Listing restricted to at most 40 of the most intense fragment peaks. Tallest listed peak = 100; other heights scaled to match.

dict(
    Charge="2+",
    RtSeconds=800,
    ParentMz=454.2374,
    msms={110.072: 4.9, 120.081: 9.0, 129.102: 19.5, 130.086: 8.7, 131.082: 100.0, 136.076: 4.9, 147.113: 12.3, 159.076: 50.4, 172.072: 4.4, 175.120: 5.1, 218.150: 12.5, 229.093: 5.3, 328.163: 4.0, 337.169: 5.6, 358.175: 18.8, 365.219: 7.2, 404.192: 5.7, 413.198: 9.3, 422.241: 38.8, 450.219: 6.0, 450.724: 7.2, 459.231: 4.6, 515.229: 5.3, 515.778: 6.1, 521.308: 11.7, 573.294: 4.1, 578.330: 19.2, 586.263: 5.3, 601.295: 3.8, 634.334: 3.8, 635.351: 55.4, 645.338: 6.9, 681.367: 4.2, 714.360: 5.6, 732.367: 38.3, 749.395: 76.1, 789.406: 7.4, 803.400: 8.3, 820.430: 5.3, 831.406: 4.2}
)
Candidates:
* SANGGVGFAK (very high)
Modified residues: none
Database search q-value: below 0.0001
Protein: Branched-chain-amino-acid aminotransferase (Celly_0337, F0RHR3)
Taxon: Cellulophaga lytica
Assigned peaks:
ion	m/z
a2	131.08
y8	749.40
y7	635.35
b2	159.08
y4	422.24
y8-17	732.37
y1-18	129.10
y6	578.33
y2	218.15
y1	147.11
y5	521.31
immonium F	120.08
y1-17	130.09
y9-17	803.40
y3	365.22
y9	820.43
internal-NGG	229.09
internal-NG	172.07
internal-NGGV	328.16

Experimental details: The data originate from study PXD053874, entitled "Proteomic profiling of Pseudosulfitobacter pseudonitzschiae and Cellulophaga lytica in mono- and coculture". Species in the dataset: Cellulophaga lytica and Pseudosulfitobacter pseudonitzschiae. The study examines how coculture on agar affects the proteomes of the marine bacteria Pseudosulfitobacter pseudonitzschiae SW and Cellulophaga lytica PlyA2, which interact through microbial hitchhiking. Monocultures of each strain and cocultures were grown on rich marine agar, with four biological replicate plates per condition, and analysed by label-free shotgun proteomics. Conditions of this sample: material: cells from agar colonies; medium: RMAR agar (1.2% agar). For digestion, trypsin was used. Spectra were recorded on Orbitrap Exploris 480 using HCD fragmentation.